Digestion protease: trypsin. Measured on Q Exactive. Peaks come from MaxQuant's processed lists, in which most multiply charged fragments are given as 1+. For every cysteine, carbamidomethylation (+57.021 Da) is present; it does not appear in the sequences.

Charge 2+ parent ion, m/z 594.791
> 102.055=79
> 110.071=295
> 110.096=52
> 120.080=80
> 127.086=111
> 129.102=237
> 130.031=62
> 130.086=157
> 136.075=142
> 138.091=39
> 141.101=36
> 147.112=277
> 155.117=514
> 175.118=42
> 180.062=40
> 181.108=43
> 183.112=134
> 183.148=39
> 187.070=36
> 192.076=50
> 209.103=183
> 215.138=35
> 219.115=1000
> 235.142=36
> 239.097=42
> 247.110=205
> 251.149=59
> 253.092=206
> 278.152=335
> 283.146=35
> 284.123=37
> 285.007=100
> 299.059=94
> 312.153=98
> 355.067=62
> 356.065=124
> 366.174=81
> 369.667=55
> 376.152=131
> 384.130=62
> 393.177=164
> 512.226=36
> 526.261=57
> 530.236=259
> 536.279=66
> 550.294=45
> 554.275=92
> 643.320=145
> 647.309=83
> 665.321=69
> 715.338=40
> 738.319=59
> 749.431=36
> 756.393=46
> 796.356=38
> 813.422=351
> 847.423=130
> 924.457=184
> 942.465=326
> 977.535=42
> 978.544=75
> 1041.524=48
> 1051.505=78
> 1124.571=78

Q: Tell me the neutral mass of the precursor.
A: Result 1187.567 Da; calc: (m/z − 1.00728) × 2.

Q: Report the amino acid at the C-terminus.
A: Lysine, symbol K.

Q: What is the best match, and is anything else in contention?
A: M(ox)VEGLLHDMK, high, 99%

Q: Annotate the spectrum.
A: E immonium (102.055); H immonium (110.071); y1-18 (129.102); y1-17 (130.086); y1 (147.112); b2-64 (183.112); internal-EG (187.070); a2 (219.115); b2 (247.110); internal-LH (251.149); internal-HD (253.092); y2 (278.152); b3-64 (312.153); internal-LHD (366.174); b3 (376.152); internal-HDM (384.130); y3 (393.177); y4-18 (512.226); y4 (530.236); y5 (643.320); y7 (813.422); b8-64 (847.423); y8-18 (924.457); y8 (942.465); y9 (1041.524)

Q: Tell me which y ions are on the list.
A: y1, y2, y3, y4, y5, y7, y8 and y9.

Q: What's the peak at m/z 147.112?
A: The signal at m/z 147.112 is annotated y1: the last residue (K), charge 1+.

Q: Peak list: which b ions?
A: b2 and b3.

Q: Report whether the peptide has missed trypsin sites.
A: No.